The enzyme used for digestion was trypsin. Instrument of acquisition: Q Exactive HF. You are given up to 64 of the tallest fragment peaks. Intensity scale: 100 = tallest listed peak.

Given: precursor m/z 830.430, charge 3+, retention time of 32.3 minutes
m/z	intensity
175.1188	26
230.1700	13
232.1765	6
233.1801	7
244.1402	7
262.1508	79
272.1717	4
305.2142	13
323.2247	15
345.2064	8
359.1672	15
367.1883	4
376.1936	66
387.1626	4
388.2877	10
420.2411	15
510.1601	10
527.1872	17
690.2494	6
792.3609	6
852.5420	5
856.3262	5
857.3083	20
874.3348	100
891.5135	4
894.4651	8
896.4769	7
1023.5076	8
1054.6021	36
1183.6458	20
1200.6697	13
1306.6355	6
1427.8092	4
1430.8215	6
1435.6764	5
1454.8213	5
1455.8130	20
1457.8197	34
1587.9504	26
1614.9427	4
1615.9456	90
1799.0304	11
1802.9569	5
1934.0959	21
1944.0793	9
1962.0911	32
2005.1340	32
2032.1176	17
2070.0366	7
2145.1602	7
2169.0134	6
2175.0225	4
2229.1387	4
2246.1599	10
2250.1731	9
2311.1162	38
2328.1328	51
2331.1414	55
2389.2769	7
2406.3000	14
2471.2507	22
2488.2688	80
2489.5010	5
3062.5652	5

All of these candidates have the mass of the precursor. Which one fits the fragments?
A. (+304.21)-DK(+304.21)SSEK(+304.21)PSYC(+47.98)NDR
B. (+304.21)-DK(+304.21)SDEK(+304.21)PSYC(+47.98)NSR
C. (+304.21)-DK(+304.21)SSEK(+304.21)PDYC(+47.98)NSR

Select B ((+304.21)-DK(+304.21)SDEK(+304.21)PSYC(+47.98)NSR).

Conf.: fairly confident
Interpreted peaks:
y(1) 175.1188
y(2)-18 244.1402
y(2) 262.1508
whole tag 305.2142
y(3)-17 359.1672
y(3) 376.1936
b(1) 420.2411
y(4)-17 510.1601
y(4) 527.1872
y(5) 690.2494
b(2) 852.5420
y(7)-18 856.3262
y(7)-17 857.3083
y(7) 874.3348
b(8)-18(2+) 891.5135
b(4) 1054.6021
b(5) 1183.6458
y(8) 1306.6355
y(9) 1435.6764
a(6) 1587.9504
b(6) 1615.9456
y(12) 2070.0366